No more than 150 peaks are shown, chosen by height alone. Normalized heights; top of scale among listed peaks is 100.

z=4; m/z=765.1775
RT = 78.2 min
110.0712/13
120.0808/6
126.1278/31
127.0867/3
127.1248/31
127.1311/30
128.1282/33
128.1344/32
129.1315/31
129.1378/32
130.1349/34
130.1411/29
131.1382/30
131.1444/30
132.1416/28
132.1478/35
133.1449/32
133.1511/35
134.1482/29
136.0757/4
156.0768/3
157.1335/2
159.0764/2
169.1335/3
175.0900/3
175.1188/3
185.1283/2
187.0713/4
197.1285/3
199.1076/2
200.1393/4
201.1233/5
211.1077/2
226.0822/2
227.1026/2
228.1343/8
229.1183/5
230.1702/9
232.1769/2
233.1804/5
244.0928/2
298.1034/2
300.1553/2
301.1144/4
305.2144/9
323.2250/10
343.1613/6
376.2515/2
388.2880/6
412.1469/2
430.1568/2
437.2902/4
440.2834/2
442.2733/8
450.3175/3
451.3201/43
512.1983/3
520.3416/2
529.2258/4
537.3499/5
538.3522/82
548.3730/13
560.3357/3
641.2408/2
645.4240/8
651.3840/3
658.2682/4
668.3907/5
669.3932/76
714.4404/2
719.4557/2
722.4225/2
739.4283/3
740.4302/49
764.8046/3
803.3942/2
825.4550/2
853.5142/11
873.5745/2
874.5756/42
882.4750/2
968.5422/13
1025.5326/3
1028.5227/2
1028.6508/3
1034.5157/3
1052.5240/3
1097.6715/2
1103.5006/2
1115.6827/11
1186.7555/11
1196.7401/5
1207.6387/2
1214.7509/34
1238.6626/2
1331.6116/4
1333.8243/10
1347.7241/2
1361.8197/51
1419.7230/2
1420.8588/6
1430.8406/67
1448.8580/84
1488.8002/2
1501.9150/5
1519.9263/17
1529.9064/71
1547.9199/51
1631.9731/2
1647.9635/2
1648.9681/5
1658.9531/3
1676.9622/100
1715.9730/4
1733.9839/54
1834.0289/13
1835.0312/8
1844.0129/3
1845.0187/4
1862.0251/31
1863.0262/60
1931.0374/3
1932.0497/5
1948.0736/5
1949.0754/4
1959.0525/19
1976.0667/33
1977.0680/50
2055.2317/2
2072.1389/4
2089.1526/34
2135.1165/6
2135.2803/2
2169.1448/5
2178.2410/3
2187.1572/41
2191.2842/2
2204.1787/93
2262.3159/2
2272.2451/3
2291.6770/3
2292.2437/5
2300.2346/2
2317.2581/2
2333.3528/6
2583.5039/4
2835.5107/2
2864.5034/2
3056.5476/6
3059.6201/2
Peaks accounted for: 451.3201 (y1 +K[TMTpro]) | 538.3522 (y2 +S) | 669.3932 (y3 +M) | 740.4302 (y4 +A) | 853.5142 (y5 +L) | 968.5422 (y6 +D) | 442.2733 (b1 +[TMTpro]-H) | 874.5756 (b2 +K[TMTpro]) | 1028.6508 (b4 +PG) | 1115.6827 (b5 +S) | 1214.7509 (b6 +V) | 1361.8197 (b7 +F) | 1448.8580 (b8 +S) | 1547.9199 (b9 +V) | 1676.9622 (b10 +E) | 1733.9839 (b11 +G) | 1863.0262 (b12 +E) | 1977.0680 (b13 +N) | 520.3416 (y2-H2O) | 651.3840 (y3-H2O) | 722.4225 (y4-H2O) | 1097.6715 (b5-H2O) | 1196.7401 (b6-H2O) | 1430.8406 (b8-H2O) | 1529.9064 (b9-H2O) | 1658.9531 (b10-H2O) | 1715.9730 (b11-H2O) | 1845.0187 (b12-H2O) | 1959.0525 (b13-H2O) | 2072.1389 (b14-H2O) | 2187.1572 (b15-H2O) | 2300.2346 (b16-H2O) | 1186.7555 (a6) | 1333.8243 (a7) | 1420.8588 (a8) | 1519.9263 (a9) | 1648.9681 (a10) | 1835.0312 (a12) | 1949.0754 (a13) | 157.1335 (int LA-CO) | 159.0764 (int EG-CO) | 185.1283 (int LA) | 187.0713 (int EG) | 200.1393 (int NL-CO) | 201.1233 (int VE-CO) | 211.1077 (int VE-H2O) | 226.0822 (int EN-H2O) | 228.1343 (int NL) | 229.1183 (int VE) | 244.0928 (int EN) | 300.1553 (int DLA) | 301.1144 (int GEN) | 343.1613 (int NLD) | 430.1568 (int EGEN) | 110.0712 (imm H) | 120.0808 (imm F) | 305.2144 (intact tag) | 126.1278 (reporter) | 127.1248 (reporter) | 127.1311 (reporter) | 128.1282 (reporter) | 128.1344 (reporter) | 129.1315 (reporter) | 129.1378 (reporter) | 130.1349 (reporter) | 130.1411 (reporter) | 131.1382 (reporter) | 131.1444 (reporter) | 132.1416 (reporter) | 132.1478 (reporter) | 133.1449 (reporter) | 133.1511 (reporter) | 134.1482 (reporter)
Leading candidate: [TMTpro]-HK[TMTpro]PGSVFSVEGENLDLAMSK[TMTpro]
P(correct): 99%
Elemental formula: C117[13C]21H224N28[15N]6O40S
Monoisotopic mass: 3056.6786 Da
Backbone bonds with an ion: 18 of 19
Residues whose order the peaks leave open: P3-G4

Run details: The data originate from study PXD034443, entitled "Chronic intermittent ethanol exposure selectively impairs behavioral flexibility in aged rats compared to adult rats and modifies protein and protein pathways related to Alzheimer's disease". This sample is of Rattus norvegicus origin. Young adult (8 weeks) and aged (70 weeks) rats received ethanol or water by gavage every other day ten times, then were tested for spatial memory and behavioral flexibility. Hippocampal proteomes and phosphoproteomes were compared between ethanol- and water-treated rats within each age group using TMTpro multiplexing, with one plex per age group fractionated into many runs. The sample: material: hippocampus; time: young adult (8 weeks old at start); tmt mix: ethanol gavage and water gavage rats; fraction: 7. The digest was prepared with trypsin. Instrument: Q Exactive HF.